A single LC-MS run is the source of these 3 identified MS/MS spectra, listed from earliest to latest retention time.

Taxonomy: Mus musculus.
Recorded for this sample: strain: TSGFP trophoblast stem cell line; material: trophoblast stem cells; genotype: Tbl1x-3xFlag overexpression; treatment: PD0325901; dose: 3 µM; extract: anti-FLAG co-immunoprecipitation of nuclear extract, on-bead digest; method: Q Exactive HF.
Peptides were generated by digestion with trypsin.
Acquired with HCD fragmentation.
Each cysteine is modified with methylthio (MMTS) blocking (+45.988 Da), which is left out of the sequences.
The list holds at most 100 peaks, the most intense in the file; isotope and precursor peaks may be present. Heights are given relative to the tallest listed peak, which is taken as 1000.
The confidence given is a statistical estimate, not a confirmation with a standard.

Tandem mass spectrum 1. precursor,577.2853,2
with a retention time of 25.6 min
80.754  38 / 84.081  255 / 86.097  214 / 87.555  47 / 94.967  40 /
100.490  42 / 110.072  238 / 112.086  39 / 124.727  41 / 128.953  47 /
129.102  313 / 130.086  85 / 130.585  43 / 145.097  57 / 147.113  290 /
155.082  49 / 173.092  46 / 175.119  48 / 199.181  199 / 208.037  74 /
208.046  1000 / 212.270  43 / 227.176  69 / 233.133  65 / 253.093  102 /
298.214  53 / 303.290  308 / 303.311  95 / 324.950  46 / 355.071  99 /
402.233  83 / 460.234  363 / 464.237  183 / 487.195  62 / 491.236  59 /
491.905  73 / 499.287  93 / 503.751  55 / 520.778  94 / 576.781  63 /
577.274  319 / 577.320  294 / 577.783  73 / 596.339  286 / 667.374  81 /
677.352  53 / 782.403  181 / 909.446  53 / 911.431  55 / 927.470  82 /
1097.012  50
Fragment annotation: y(9)++ (460.234); y(1)-H2O (129.102); y(1) (147.113); y(6) (596.339); immonium K-NH3 (84.081); immonium H (110.072); y(8) (782.403); y(5) (499.287); y(1)-NH3 (130.086); y(4) (402.233); y(7) (667.374); b(4) (487.195); y(10)++ (503.751)
Ranked matches:
#1 FSHDAPPPGTK - 0.99

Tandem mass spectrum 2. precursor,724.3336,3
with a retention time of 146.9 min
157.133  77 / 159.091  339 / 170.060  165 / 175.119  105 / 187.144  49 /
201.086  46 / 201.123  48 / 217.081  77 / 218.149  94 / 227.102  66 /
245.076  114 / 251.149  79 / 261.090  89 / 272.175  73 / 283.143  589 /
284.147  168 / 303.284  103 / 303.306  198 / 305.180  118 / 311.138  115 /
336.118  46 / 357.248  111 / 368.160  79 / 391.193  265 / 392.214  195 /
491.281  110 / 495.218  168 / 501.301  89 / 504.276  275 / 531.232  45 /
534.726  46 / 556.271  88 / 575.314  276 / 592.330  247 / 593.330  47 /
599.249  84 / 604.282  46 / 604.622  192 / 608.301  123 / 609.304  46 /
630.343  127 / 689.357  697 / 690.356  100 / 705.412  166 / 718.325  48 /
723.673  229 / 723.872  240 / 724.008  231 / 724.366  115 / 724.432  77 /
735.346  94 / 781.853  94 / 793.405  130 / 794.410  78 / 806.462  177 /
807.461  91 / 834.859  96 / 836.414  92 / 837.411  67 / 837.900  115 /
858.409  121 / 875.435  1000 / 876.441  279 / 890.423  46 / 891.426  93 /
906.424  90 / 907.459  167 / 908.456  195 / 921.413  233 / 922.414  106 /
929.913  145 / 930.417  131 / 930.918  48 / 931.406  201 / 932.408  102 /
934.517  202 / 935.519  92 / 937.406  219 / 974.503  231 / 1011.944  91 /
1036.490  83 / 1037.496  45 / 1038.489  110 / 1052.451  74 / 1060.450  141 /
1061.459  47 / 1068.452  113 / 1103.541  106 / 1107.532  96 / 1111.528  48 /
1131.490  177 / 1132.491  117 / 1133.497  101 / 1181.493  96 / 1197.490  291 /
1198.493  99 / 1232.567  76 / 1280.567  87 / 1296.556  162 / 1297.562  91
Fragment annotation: y(7) (875.435); y(6) (689.357); immonium W (159.091); b(10) (1197.490); y(7) iso1 (876.441); y(5) (575.314); y(4) (504.276); y(3) (391.193); b(8) (921.413); y(8) (974.503); b(11) (1296.556); y(7)-NH3 (858.409); b(9) (1068.452); b(8) iso1 (922.414); y(9) (1103.541); y(1) (175.119); b(10)-CH4SO (1133.497); y(6) iso1 (690.356); b(10) iso1 (1198.493); b(6) (735.346); b(11) iso1 (1297.562); b(10)++ (599.249); y(10)-H2O (1232.567); b(9)++ (534.726)
Ranked matches:
#1 KAEQMFGEM(+15.99)EVWNAISER - 0.95

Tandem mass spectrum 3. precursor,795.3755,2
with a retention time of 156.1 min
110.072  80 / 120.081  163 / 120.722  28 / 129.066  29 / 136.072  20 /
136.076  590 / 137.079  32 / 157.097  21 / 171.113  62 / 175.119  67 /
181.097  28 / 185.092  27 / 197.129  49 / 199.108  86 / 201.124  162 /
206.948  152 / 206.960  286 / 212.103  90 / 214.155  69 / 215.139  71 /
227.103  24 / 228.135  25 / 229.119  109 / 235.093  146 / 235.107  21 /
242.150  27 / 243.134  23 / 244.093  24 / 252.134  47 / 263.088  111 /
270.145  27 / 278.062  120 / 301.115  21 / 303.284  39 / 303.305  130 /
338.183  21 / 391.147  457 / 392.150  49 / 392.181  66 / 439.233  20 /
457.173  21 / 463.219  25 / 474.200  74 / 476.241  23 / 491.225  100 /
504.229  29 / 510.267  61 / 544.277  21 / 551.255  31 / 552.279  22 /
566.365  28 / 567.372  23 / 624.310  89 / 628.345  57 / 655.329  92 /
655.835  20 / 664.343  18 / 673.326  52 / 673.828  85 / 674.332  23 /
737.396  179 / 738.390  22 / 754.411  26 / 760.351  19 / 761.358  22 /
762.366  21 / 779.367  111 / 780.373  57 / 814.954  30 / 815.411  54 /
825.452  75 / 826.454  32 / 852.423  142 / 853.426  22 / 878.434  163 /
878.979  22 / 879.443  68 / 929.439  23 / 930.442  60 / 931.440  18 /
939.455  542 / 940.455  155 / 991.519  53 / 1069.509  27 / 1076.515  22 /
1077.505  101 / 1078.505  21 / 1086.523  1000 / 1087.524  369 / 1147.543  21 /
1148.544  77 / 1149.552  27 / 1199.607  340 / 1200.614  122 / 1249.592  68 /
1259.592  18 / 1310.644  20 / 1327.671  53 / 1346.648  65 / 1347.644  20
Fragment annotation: y(9) (1086.523); immonium Y (136.076); y(8) (939.455); b(3) (391.147); y(9) iso1 (1087.524); y(10) (1199.607); y(6) (737.396); immonium F (120.081); int DL-CO (201.124); y(8) iso1 (940.455); a(2) (235.093); y(7) (852.423); y(10) iso1 (1200.614); int CQ (278.062); b(2) (263.088); int DL (229.119); y(11)-H2O++ (655.329); y(5) (624.310); int QI-CO (214.155); y(1) (175.119); y(4) (510.267); y(11) (1327.671); b(3) iso1 (392.150); immonium Y iso1 (137.079); b(4) (504.229); int QI (242.150); int IFSD (463.219); int LN (228.135); y(7) iso1 (853.426); int FS (235.107); y(2) (338.183); y(11)-H2O++ iso1 (655.835); y(11)-NH3 (1310.644); y(3) (439.233); y(11)++ (664.343)
Ranked matches:
#1 LCQIFSDLNATYR - 0.99